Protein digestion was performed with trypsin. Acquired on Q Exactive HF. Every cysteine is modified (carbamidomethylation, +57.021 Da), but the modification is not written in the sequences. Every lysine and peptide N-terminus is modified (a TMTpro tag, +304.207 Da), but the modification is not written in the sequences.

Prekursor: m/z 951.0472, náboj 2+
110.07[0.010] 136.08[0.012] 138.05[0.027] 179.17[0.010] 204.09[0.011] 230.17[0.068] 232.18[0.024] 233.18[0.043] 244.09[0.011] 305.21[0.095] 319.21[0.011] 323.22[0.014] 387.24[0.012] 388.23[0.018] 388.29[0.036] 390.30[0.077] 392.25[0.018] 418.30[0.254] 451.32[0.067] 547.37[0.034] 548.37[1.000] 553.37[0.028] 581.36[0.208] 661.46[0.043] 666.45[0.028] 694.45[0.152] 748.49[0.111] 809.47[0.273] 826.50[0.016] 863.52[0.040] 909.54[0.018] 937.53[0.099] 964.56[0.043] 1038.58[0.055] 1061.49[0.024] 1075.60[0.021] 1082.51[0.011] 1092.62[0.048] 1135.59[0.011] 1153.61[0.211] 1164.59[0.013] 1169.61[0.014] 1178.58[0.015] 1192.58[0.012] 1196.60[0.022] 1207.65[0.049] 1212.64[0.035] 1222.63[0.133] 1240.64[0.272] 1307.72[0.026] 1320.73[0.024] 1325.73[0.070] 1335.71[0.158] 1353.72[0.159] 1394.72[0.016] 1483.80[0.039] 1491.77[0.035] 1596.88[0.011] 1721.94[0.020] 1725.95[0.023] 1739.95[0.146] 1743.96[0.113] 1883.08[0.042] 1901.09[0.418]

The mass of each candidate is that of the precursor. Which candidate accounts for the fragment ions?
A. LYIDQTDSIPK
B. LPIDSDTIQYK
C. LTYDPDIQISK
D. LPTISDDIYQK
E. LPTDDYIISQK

Option A.

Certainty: high
Assignments:
136.08,imm Y
244.09,internal DQ
305.21,cleaved tag
390.30,a(1)
418.30,b(1)
451.32,y(1)
548.37,y(2)
553.37,a(2)
581.36,b(2)
661.46,y(3)
666.45,a(3)
694.45,b(3)
748.49,y(4)
809.47,b(4)
863.52,y(5)
909.54,a(5)
937.53,b(5)
964.56,y(6)
1038.58,b(6)
1075.60,y(7)-NH3
1092.62,y(7)
1135.59,b(7)-H2O
1153.61,b(7)
1207.65,y(8)
1212.64,a(8)
1222.63,b(8)-H2O
1240.64,b(8)
1320.73,y(9)
1325.73,a(9)
1335.71,b(9)-H2O
1353.72,b(9)
1483.80,y(10)
1901.09,parent